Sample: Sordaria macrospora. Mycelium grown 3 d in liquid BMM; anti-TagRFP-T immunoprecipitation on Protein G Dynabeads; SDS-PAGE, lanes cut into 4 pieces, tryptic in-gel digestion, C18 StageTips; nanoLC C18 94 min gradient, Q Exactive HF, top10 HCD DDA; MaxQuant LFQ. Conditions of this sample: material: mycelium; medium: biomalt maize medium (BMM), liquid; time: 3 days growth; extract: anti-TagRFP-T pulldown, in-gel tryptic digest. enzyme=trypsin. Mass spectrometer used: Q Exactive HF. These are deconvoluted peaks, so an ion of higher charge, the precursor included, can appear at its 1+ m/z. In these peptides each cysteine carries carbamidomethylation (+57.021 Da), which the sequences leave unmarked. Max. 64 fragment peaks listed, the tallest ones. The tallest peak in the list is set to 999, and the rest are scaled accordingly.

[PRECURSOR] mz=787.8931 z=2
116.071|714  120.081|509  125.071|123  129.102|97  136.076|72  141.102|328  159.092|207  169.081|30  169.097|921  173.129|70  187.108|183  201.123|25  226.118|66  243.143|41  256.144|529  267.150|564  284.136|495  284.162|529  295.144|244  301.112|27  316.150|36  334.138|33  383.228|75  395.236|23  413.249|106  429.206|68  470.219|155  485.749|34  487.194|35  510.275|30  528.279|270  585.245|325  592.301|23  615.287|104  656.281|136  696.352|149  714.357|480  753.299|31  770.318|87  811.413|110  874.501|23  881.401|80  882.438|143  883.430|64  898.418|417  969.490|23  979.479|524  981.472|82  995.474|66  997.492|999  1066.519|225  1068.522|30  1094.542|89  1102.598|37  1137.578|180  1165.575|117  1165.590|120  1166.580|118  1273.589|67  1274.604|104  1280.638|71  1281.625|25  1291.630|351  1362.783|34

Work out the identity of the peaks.
116.071 y1, 187.108 y2, 284.162 y3, 383.228 y4, 997.492 y9, 592.301 y10^2, 1280.638 y11, 714.357 y12^2, 295.144 b2, 1291.630 b10, 169.097 y2-H2O, 1165.575 y10-H2O, 1166.580 y10-NH3, 1274.604 b10-NH3, 267.150 a2, 243.143 internal-NK, 301.112 internal-DAN, 413.249 internal-ANKV, 429.206 internal-DANK, 470.219 internal-PWW, 487.194 internal-WDAN, 585.245 internal-PWWD, 656.281 internal-PWWDA, 120.081 immonium F, 159.092 immonium W

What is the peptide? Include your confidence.
FFPWWDANKVPAP
Estimated confidence: confident, 99%

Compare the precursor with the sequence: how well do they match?
The theoretical m/z is 787.8932, which gives an error of -0.1 ppm.

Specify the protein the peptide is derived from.
OPT oligopeptide transporter (SMACR_03063, A0A8S8ZU29), residues 874 to 886.

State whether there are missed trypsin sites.
1 skipped, after K9.

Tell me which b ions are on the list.
b2 and b10.